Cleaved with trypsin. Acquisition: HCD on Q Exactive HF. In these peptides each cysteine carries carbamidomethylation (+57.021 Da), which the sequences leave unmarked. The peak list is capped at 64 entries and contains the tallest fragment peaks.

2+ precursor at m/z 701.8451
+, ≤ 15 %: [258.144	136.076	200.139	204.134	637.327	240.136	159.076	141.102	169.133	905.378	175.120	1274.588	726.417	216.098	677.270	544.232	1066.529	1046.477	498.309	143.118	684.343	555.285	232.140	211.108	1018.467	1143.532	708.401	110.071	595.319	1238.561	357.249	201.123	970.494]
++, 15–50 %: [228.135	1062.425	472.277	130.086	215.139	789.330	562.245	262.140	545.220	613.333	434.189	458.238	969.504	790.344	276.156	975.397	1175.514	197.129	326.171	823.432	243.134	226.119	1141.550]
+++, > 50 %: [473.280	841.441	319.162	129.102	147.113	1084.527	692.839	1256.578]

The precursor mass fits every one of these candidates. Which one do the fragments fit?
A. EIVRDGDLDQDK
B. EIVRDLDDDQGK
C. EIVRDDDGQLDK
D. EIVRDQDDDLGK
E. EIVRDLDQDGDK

Option: E; peptide: EIVRDLDQDGDK. Tally of matched b and y ions: 10 for A, 13 for B, 10 for C, 9 for D and 17 for E.

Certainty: very strong
Ion assignments: 129.102 y1-H2O; 130.086 y1-NH3; 147.113 y1; 215.139 a2; 243.134 b2; 262.140 y2; 319.162 y3; 434.189 y4; 498.309 b4; 544.232 y5-H2O; 545.220 y5-NH3; 562.245 y5; 595.319 b5-H2O; 613.333 b5; 637.327 y11²⁺; 677.270 y6; 692.839 parent-H2O²⁺; 708.401 b6-H2O; 726.417 b6; 823.432 b7-H2O; 841.441 b7; 905.378 y8; 969.504 b8; 1066.529 b9-H2O; 1084.527 b9; 1141.550 b10; 1143.532 y10-NH3; 1238.561 b11-H2O; 1256.578 b11